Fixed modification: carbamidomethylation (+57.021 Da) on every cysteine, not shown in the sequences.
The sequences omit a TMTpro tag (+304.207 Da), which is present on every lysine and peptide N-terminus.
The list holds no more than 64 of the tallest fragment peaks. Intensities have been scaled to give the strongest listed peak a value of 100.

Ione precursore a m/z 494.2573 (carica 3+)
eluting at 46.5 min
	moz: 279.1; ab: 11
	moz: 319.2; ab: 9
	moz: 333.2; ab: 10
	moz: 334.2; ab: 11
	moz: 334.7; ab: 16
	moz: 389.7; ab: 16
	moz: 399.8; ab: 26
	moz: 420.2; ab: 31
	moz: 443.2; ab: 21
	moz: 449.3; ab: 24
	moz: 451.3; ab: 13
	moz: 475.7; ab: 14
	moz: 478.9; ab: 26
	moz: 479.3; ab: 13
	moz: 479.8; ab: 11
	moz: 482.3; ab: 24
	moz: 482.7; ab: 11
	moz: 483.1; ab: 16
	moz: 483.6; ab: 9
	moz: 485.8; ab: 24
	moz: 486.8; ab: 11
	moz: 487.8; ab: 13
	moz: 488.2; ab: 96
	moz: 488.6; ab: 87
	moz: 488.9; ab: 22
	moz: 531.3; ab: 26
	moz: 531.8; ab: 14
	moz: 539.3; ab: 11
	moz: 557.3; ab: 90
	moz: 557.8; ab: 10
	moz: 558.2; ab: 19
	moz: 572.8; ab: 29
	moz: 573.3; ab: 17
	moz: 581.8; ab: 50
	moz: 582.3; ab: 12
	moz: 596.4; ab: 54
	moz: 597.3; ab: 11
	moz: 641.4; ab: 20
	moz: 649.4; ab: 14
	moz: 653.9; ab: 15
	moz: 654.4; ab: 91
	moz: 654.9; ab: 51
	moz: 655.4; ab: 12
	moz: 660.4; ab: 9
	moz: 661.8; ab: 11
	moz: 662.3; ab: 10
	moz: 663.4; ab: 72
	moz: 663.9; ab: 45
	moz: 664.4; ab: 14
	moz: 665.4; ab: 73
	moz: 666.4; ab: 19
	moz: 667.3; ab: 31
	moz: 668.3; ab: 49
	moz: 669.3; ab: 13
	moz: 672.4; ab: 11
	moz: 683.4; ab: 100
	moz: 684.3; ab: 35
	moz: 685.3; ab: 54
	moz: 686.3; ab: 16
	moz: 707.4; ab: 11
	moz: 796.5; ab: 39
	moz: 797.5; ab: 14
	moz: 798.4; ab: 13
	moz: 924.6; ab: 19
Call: GSFSIQHTYH
Estimated confidence: very high
PTMs: only the fixed ones
Elemental formula: C61[13C]7H98N16[15N]2O19
Calculated monoisotopic mass: 1479.7431 Da
Mass error: +4.7 ppm
Bond coverage: 8 of 9
Termini: one end was not made by the enzyme
Explained peaks: b4 at 683.4, p-H2O+++ at 488.2, b9-H2O++ at 654.4, y4 at 557.3, b9++ at 663.4, b3 at 596.4, y5 at 685.3, b8++ at 581.8, b5 at 796.5, b4 M+1 at 684.3, y3 at 420.2, y6++ at 399.8, b7++ at 531.3, b2 at 449.3, y7++ at 443.2, b6 at 924.6, y5 M+1 at 686.3, b5 M+1 at 797.5, y4++ at 279.1, b3 M+1 at 597.3, a1 or y5-H2O++ at 334.2, y4-H2O at 539.3, y2 at 319.2

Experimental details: Sample organism: Macaca mulatta. Seminal fluid proteins digested on S-Trap micro with trypsin, labelled with TMTpro 18-plex in two plexes with pooled references; 2D reversed-phase fractionation (20 fractions), 140-min LC, Orbitrap Fusion SPS-MS3. The sample: run type: fraction series; material: seminal fluid; mixed conditions: pre-THC, moderate THC, heavy THC and post-discontinuation samples plus pooled reference. Cleavage enzyme: trypsin. MS instrument: Orbitrap Fusion. Expect fragment mass errors of up to 0.5 m/z.